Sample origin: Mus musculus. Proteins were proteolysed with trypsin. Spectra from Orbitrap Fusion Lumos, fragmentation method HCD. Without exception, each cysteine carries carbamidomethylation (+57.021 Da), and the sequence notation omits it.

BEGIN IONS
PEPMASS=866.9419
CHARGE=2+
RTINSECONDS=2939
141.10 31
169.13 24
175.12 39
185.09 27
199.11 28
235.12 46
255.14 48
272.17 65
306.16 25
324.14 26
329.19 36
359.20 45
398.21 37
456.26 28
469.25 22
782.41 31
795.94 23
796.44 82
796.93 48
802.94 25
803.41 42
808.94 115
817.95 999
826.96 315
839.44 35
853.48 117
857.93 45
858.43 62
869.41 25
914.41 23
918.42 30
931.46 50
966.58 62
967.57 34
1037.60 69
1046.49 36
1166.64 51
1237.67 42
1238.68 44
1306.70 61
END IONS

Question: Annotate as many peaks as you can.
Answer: y1 at 175.12, int SP at 185.09, y2-NH3 at 255.14, y2 at 272.17, b3 at 329.19, y3 at 359.20, b4-H3PO4 at 398.21, b5-H3PO4 at 469.25, b8-H3PO4 at 782.41, prec-H3PO4(2+) at 817.95, b9-H3PO4 at 839.44, y9 at 853.48, prec-H2O(2+) at 857.93, prec-NH3(2+) at 858.43, y10 at 966.58, y11 at 1037.60, y12 at 1166.64, y13 at 1237.67, y13 iso1 at 1238.68, y14-H3PO4 at 1306.70

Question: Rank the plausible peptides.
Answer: ATRS(+79.97)AEALGPGALVSPR
Certainty: 0.98

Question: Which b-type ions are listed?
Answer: b3.

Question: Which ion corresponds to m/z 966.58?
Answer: mz=966.58; ion=y10; description=the last 10 residues (LGPGALVSPR), charge 1+

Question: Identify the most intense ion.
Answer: m/z 817.95 is assigned as prec-H3PO4(2+), that is, the whole peptide after loss of phosphoric acid.

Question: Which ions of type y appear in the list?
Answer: y1, y2, y3, y9, y10, y11, y12 and y13.